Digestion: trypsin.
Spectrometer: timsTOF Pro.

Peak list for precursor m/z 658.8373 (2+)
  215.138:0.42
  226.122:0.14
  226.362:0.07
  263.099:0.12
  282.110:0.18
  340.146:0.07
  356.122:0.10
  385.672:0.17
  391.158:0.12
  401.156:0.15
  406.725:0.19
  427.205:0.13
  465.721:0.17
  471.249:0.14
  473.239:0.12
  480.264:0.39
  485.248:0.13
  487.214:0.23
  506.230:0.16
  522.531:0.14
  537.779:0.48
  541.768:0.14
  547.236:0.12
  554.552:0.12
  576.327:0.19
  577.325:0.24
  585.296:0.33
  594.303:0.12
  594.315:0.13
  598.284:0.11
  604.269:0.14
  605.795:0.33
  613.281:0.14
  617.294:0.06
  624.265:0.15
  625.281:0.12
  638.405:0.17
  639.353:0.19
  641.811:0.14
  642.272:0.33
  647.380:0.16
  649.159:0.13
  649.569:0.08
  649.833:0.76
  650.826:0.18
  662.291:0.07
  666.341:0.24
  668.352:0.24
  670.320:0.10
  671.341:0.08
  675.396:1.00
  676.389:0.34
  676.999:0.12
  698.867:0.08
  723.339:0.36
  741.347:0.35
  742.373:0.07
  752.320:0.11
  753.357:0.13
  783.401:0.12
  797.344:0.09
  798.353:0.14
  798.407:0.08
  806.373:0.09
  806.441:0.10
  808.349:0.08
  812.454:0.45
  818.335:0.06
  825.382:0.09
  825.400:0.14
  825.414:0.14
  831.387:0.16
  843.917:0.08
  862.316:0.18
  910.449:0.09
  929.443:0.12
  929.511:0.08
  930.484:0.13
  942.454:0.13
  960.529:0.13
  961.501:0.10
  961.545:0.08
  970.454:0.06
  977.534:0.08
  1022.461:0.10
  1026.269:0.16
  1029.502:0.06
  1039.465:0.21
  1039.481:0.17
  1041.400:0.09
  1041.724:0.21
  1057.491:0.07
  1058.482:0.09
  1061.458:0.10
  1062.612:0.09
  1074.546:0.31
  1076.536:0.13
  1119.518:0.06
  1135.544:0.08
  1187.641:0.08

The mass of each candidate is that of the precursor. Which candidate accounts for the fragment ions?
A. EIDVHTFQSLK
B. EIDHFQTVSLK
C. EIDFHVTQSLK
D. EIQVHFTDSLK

EIDFHVTQSLK (C).

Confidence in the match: 0.99
Matched peaks:
y6	675.40
p-H2O++	649.83
y9++	537.78
y7	812.45
a2	215.14
y8++	480.26
b6-H2O	723.34
b6	741.35
b5	642.27
y9	1074.55
b4-H2O	487.21
y7++	406.73
y5	576.33
b9-H2O	1039.48
b5-H2O	624.27
y10++	594.32
a8	942.45
FHVT internal	485.25
y10	1187.64
b3-H2O	340.15
b9	1057.49
b8	970.45